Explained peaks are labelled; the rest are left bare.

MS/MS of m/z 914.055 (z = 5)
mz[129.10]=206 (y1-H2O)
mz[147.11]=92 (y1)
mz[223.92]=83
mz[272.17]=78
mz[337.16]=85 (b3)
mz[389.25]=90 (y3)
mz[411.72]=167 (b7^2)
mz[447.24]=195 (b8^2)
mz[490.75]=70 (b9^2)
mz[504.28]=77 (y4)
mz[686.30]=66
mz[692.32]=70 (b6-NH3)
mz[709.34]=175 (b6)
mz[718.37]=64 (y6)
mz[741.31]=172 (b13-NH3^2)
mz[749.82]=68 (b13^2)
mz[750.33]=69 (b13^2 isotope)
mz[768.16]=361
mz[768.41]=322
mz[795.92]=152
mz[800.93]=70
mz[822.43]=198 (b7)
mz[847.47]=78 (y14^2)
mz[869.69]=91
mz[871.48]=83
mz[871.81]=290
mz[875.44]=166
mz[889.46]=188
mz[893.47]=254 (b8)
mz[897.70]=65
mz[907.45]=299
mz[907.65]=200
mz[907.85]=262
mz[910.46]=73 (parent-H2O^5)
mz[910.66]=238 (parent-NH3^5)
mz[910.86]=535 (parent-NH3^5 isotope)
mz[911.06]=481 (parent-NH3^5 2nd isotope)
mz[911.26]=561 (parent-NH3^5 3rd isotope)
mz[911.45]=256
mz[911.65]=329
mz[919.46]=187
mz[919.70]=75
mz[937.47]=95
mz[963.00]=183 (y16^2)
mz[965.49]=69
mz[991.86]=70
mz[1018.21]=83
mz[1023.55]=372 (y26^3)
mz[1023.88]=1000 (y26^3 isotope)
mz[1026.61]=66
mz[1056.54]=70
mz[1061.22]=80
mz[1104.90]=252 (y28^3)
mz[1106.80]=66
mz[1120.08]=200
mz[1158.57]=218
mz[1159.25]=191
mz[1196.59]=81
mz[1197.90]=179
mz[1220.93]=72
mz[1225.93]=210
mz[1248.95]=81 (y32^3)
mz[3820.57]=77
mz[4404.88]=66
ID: QAHLC[Carbamidomethyl]VLASNC[Carbamidomethyl]DEPMYVKLVEALC[Carbamidomethyl]AEHQINLIKVDDNKK
Probability correct: 0.90
Alternative assignments: none found
Explained intensity: 52%
Cleavages seen: 13 of 38
Protein: Small ribosomal subunit protein eS12 (RPS12, P25398)
Protein's organism: Homo sapiens
Observed mass: 4565.239 Da
Residues the ladder does not order: Q1-H3, L4-V6, N10-C11, D12-E13, P14-L23, C24-A25, E26-K33, V34-D35, N37-K38

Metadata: organism=Homo sapiens. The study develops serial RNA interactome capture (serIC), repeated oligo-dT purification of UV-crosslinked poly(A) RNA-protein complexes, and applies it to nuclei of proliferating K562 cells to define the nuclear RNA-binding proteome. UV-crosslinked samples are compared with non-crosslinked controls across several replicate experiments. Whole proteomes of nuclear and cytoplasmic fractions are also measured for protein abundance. Protease for the digest: trypsin. Fragmented using HCD.